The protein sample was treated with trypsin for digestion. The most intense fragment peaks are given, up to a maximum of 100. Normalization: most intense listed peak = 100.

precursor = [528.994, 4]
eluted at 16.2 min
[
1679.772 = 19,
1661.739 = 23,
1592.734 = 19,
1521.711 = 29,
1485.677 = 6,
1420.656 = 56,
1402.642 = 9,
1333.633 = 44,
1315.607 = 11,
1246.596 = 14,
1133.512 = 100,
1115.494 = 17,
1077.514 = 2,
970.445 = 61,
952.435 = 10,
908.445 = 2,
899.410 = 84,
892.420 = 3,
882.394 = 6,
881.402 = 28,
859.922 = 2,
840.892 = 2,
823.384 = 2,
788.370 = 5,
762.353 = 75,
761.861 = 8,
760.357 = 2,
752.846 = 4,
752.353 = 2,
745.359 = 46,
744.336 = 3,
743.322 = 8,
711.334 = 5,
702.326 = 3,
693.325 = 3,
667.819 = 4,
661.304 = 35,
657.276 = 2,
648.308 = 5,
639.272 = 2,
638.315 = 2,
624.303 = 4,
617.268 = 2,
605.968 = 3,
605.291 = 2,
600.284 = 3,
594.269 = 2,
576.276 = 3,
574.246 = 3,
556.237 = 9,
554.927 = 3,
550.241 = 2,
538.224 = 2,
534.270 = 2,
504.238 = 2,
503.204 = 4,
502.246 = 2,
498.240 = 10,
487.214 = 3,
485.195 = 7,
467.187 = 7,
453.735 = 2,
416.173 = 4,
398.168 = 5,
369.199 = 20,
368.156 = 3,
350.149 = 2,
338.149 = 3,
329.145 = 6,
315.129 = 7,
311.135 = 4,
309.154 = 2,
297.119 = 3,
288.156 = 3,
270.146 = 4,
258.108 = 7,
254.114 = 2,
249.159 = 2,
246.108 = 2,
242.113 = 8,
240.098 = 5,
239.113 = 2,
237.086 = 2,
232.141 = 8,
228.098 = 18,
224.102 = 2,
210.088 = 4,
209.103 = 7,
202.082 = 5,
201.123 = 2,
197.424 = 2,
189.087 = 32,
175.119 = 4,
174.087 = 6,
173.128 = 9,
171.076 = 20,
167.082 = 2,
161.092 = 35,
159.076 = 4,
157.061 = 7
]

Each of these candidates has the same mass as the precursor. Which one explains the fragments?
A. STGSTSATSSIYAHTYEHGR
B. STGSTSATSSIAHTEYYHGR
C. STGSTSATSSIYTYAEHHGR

Option A. Number of matched b and y ions: 17 for A, 13 for B and 14 for C.

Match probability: 99%
Matched peaks: 159.076: internal-TG, 161.092: a(2), 171.076: b(2)-H2O, 173.128: internal-SI-CO, 175.119: y(1), 189.087: b(2), 201.123: internal-SI, 209.103: internal-AH, 228.098: b(3)-H2O, 232.141: y(2), 239.113: internal-HT, 246.108: b(3), 270.146: internal-SSI-H2O, 288.156: internal-SSI, 315.129: b(4)-H2O, 369.199: y(3), 416.173: b(5)-H2O, 498.240: y(4), 503.204: b(6)-H2O, 574.246: b(7)-H2O, 661.304: y(5), 702.326: y(12)-NH3++, 744.336: y(6)-H2O, 752.353: y(13)-H2O++, 752.846: y(13)-NH3++, 762.353: y(6), 788.370: y(14)-NH3++, 881.402: y(7)-H2O, 882.394: y(7)-NH3, 899.410: y(7), 952.435: y(8)-H2O, 970.445: y(8), 1115.494: y(9)-H2O, 1133.512: y(9), 1246.596: y(10), 1315.607: y(11)-H2O, 1333.633: y(11), 1402.642: y(12)-H2O, 1420.656: y(12), 1521.711: y(13), 1592.734: y(14), 1679.772: y(15)
Probably co-isolated: NSPPAGSKPEAANFPNSHYK (4+), giving 202.082: b(2), 534.270: y(4), 648.308: y(5), 745.359: y(6), 1077.514: y(9)